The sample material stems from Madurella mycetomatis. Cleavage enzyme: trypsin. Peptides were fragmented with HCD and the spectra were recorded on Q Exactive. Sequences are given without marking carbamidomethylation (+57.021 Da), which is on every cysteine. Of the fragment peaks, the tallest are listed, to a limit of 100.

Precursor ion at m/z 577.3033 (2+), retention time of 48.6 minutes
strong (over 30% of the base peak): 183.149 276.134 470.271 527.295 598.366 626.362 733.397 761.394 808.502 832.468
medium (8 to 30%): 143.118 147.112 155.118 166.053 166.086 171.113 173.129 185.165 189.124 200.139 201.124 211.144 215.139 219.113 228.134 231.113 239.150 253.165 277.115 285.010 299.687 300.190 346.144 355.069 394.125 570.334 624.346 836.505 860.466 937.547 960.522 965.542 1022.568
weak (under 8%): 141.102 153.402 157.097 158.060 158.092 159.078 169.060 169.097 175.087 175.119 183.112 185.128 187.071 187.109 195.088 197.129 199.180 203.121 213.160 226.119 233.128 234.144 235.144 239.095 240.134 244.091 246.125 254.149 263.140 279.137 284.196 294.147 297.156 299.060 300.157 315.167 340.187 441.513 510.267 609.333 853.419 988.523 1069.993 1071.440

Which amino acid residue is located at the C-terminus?
Phenylalanine [F].

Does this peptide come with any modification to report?
None.

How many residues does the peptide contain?
It has 10 residues.

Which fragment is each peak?
166.086 -> y1 +F, 294.147 -> y2 +Q, 470.271 -> b4, 527.295 -> b5 +G, 761.394 -> b7 +AY, 860.466 -> b8 +V, 988.523 -> b9 +Q, 276.134 -> y2-H2O, 277.115 -> y2-NH3, 239.150 -> b2-NH3, 510.267 -> b5-NH3, 733.397 -> a7, 832.468 -> a8, 960.522 -> a9, 244.091 -> internal DGA

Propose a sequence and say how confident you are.
- VRVDGAYVQF [0.99]

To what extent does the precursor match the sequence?
The calculated m/z equals 577.3037; accordingly, the error equals -0.6 ppm.

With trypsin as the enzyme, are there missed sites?
1, namely after R2.

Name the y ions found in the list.
y1 and y2.

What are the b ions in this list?
b4, b5, b7, b8 and b9.